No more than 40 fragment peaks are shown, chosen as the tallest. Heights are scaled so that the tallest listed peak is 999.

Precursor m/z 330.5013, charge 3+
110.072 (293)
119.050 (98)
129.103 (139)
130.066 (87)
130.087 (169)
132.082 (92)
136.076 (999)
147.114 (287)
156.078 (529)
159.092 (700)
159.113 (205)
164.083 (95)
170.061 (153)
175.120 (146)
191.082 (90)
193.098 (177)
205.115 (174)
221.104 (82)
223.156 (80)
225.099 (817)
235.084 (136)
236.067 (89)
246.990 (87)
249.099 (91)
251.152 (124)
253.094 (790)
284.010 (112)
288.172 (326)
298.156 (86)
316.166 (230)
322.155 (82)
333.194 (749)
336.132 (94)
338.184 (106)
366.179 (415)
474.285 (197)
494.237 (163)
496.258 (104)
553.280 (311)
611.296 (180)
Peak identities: 110.072 -> imm H, 129.103 -> y1-H2O, 130.087 -> y1-NH3, 136.076 -> imm Y, 147.114 -> y1, 159.092 -> imm W, 223.156 -> internal HI-CO, 225.099 -> a2, 235.084 -> b2-H2O, 236.067 -> b2-NH3, 251.152 -> internal HI, 253.094 -> b2, 316.166 -> y2-NH3, 333.194 -> y2, 338.184 -> a3, 366.179 -> b3, 494.237 -> b5, 496.258 -> y3, 553.280 -> y4
Peptide call: N(+0.98)HIAGYWK
ID confidence: confident
Not ruled out: none in contention
PTMs: deamidation on N1
Formula: C47H64N12O12
Intensity explained: 68%
Bond coverage: 6 of 7
Protein match: Protein wntless homolog (WLS, Q5T9L3)
Residues: 330-337
Observed mass: 988.482 Da
Stretches of unproven order: N1-H2

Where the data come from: Species: Homo sapiens. Proteolysis: trypsin. The technique used to fragment the peptides was HCD.